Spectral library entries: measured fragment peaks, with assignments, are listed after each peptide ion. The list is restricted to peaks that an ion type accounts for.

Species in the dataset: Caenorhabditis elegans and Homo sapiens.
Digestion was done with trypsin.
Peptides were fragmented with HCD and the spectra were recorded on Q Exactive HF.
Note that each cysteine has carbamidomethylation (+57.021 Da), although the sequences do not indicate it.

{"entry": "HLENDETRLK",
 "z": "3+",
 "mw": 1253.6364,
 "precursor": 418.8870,
 "peak_list": [[87.056, 12, "Imm-N"], [88.040, 25, "Imm-D"], [102.056, 39, "Imm-E"], [110.072, 100, "Imm-H"], [112.088, 7, "Imm-R-NH3"], [129.103, 43, "y1-H2O"], [130.087, 30, "y1-NH3"], [147.113, 44, "y1"], [215.139, 12, "int. LE-CO"], [223.156, 36, "a2"], [243.134, 6, "int. LE"], [251.151, 52, "b2"], [258.155, 6, "int. TR"], [259.177, 8, "y4^2"], [260.198, 8, "y2"], [314.694, 14, "y5-H2O^2"], [362.183, 21, "b3-H2O"], [380.193, 12, "b3"], [413.211, 6, "parent-NH3^3"], [416.298, 6, "y3"], [494.239, 16, "b4"], [498.233, 5, "b8^2"], [500.318, 5, "y4-NH3"], [517.348, 33, "y4"], [609.263, 18, "b5"], [628.377, 7, "y5-H2O"], [646.388, 10, "y5"], [761.413, 6, "y6"], [875.456, 5, "y7"]]}
ID confidence: 99%

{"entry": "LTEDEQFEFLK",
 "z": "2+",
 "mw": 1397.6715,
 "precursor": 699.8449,
 "peak_list": [[101.071, 24, "Imm-Q"], [102.056, 33, "Imm-E"], [120.081, 100, "Imm-F"], [129.103, 46, "y1-H2O"], [130.087, 34, "y1-NH3"], [147.113, 66, "y1"], [187.144, 61, "a2"], [197.129, 35, "b2-H2O"], [215.139, 42, "b2"], [260.198, 17, "y2"], [326.172, 27, "b3-H2O"], [407.268, 22, "y3"], [683.377, 20, "y5"], [1055.507, 26, "y8"], [1184.538, 18, "y9"]]}
ID confidence: 99%

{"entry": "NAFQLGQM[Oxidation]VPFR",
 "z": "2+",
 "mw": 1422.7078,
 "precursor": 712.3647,
 "peak_list": [[101.072, 15, "Imm-Q"], [120.081, 100, "Imm-F"], [158.093, 36, "a2"], [175.119, 31, "y1"], [186.088, 38, "b2"], [316.129, 9, "b3-NH3"], [333.156, 37, "b3"], [402.215, 8, "y3-NH3"], [419.241, 37, "y3"], [518.309, 8, "y4"], [665.341, 7, "y5"], [729.400, 6, "y6-CH4SO"], [786.429, 42, "y7-CH4SO"], [850.423, 33, "y7"], [899.510, 31, "y8-CH4SO"], [963.510, 25, "y8"], [1027.568, 21, "y9-CH4SO"], [1091.571, 14, "y9"], [1174.635, 7, "y10-CH4SO"]]}
ID confidence: 99%

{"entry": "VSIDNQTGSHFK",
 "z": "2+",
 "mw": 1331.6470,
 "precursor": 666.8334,
 "peak_list": [[101.072, 42, "Imm-Q"], [110.072, 81, "Imm-H"], [120.081, 18, "Imm-F"], [129.103, 79, "y1-H2O"], [130.087, 46, "y1-NH3"], [147.113, 100, "y1"], [159.113, 85, "a2"], [169.097, 22, "b2-H2O"], [187.108, 98, "b2"], [282.180, 28, "b3-H2O"], [294.183, 28, "y2"], [343.160, 41, "int. IDN"], [431.241, 19, "y3"], [575.295, 41, "y5"], [658.321, 18, "parent-NH3^2"], [676.343, 46, "y6"], [804.397, 19, "y7"], [918.443, 30, "y8"], [1033.467, 55, "y9"], [1146.556, 20, "y10"]]}
ID confidence: 99%